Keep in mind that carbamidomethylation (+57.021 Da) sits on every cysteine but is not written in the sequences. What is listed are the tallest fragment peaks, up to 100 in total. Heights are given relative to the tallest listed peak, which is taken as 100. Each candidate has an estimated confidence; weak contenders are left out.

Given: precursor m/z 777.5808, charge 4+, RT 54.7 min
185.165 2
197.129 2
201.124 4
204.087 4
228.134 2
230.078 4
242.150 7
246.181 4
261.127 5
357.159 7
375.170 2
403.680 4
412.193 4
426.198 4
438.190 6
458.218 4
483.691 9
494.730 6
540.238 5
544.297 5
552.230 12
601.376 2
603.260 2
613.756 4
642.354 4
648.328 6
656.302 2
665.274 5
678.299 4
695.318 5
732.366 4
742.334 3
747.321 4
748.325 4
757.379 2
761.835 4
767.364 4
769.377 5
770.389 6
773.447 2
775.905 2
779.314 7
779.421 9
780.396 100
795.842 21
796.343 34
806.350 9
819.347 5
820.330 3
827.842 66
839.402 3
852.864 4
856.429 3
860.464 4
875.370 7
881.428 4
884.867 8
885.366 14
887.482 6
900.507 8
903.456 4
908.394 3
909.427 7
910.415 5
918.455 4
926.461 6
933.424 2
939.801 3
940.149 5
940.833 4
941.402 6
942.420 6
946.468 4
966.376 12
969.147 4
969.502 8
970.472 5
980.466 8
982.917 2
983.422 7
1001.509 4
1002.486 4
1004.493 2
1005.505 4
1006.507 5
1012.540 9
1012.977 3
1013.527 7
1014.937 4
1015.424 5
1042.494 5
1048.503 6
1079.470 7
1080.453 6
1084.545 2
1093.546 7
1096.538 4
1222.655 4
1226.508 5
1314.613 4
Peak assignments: y5 (648.328); y12++ (779.314); y13++ (827.842); y13+++ (552.230); y14++ (884.867); y15++ (941.402); y16++ (1014.937); b3 (357.159); b6 (678.299); b7 (806.350); b8 (966.376); b9 (1079.470); b10 (1226.508); y12-CH4SO++ (747.321); y13-CH4SO++ (795.842); y14-CH4SO++ (852.864); y16-CH4SO++ (982.917); b5-H2O (603.260); internal-M(+15.99)LN (375.170); y13-CH4SO++ M+1 (796.343); y14++ M+1 (885.366)
Putative peptide: CPVTYGQCLM(+15.99)LNPPNFCEM(+15.99)DGQCKR (confidence 0.90)
Modifications: oxidation on M10 and oxidation on M19; Mass error: +1.4 ppm; Bonds covered: 10 of 24; Protein: Antileukoproteinase (SLPI, P03973); Location: 89-113; Neutral mass: 3106.294 Da

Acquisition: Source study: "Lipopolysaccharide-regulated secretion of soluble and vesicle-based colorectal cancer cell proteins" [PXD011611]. Sample species: Homo sapiens. Six colorectal cancer cell lines were exposed to lipopolysaccharide or left untreated to mimic perioperative bacterial product exposure. Their secretomes were split into soluble and extracellular vesicle fractions and profiled by label-free proteomics. Experimental condition: health: colorectal cancer. Digestion protease: trypsin. Instrument: Q Exactive; fragmentation: HCD.